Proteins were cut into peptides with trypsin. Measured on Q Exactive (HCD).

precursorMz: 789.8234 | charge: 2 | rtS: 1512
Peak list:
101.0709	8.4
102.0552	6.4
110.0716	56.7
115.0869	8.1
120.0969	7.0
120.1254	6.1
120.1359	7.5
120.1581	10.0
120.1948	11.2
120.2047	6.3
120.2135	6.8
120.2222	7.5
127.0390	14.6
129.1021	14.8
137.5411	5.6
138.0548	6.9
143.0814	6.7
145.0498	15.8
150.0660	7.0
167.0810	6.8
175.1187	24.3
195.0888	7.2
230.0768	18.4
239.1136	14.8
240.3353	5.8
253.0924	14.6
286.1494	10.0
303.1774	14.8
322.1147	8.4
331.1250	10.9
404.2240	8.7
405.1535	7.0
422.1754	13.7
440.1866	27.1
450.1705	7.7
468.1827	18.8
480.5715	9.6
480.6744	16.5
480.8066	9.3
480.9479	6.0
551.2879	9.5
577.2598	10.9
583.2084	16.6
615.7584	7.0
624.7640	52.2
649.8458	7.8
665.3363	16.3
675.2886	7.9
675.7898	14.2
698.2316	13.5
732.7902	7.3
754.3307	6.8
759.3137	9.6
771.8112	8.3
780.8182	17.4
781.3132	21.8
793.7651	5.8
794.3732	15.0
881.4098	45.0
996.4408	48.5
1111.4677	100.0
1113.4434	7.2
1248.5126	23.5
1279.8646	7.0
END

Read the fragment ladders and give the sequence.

The precursor, m/z 789.8234 with charge state 2+, has neutral mass 1577.632 Da.

Here is the y series, read from the C-terminus and starting from water plus a proton (19.018):
y1 175.1187: +156.1009 = R
y? 303.1774: +128.0587 = tentatively Q, or A + G, order unknown
y? 404.2240: +101.0466 = T
y? 551.2879: +147.0639 = F
y? 665.3363: +114.0484 = N
y? 794.3732: +129.0369 = E
y? 881.4098: +87.0366 = S
y? 996.4408: +115.0310 = D
y? 1111.4677: +115.0269 = D
y? 1248.5126: +137.0449 = H
Beyond the last y ion, up to the whole peptide (MH+): 330.13 = a stretch of undetermined residues

With a proton (1.007) as the starting point, the b ladder from the N-terminus reads:
b? 230.0768: +229.0695 = tentatively D + N, order unknown
b? 331.1250: +101.0482 = T
b? 468.1827: +137.0577 = H
b? 583.2084: +115.0257 = D
b? 698.2316: +115.0232 = D

What the steps support is {229.0695}THDDSENFT{128.0587}R; they leave the rest open.

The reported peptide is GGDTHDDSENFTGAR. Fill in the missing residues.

Gap 229.0695 -> GGD (229.070)
Gap 128.0587 -> GA (128.059)
Its calculated mass is 1577.634 Da, and the precursor gives 1577.632.

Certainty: 99%
Ions assigned:
1111.4677	y10
110.0716	immonium H
624.7640	y11^2+
996.4408	y9
881.4098	y8
440.1866	a5
175.1187	y1
1248.5126	y11
781.3132	precursor-NH3^2+
468.1827	b5
230.0768	b3
780.8182	precursor-H2O^2+
583.2084	b6
665.3363	y6
794.3732	y7
239.1136	internal-TH
303.1774	y3
253.0924	internal-HD
698.2316	b7
331.1250	b4
286.1494	y3-NH3
551.2879	y5
404.2240	y4
675.2886	y12^2+
450.1705	b5-H2O
615.7584	y11-H2O^2+
102.0552	immonium E